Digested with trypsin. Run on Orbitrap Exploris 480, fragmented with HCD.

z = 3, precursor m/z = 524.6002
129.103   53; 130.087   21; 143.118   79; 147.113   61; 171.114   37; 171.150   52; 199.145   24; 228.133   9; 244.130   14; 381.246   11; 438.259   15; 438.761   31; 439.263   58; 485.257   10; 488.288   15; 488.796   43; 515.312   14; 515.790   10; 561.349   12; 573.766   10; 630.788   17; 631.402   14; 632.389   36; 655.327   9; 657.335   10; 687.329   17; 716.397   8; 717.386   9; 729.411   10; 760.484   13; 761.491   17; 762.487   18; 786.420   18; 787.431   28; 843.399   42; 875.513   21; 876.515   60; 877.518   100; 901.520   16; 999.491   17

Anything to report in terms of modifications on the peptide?
Yes - oxidation on M5.

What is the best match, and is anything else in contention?
VVINM(+15.99)GVGEATHNSK
Reliability: very strong, 99%

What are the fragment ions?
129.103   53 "y1-H2O"; 130.087   21 "y1-NH3"; 143.118   79 "?"; 147.113   61 "y1"; 171.114   37 "?"; 171.150   52 "a2"; 199.145   24 "b2"; 228.133   9 "?"; 244.130   14 "?"; 381.246   11 "?"; 438.259   15 "?"; 438.761   31 "?"; 439.263   58 "?"; 485.257   10 "?"; 488.288   15 "?"; 488.796   43 "?"; 515.312   14 "?"; 515.790   10 "?"; 561.349   12 "?"; 573.766   10 "y11²⁺"; 630.788   17 "y12²⁺"; 631.402   14 "?"; 632.389   36 "?"; 655.327   9 "y13-CH4SO²⁺"; 657.335   10 "y6"; 687.329   17 "y13²⁺"; 716.397   8 "?"; 717.386   9 "?"; 729.411   10 "?"; 760.484   13 "?"; 761.491   17 "?"; 762.487   18 "?"; 786.420   18 "b8"; 787.431   28 "?"; 843.399   42 "y8"; 875.513   21 "?"; 876.515   60 "?"; 877.518   100 "?"; 901.520   16 "?"; 999.491   17 "y10"

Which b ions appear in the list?
b2 and b8.

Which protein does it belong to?
Large ribosomal subunit protein uL5 (rplE, A0A1M6G908, Desulfofundulus thermosubterraneus), residues 34 to 48.

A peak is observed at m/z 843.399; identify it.
Ion y8 is the peak at m/z 843.399: the last 8 residues (GEATHNSK), charge 1+.

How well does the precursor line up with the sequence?
The error is +0.9 ppm, given a calculated m/z of 524.5997.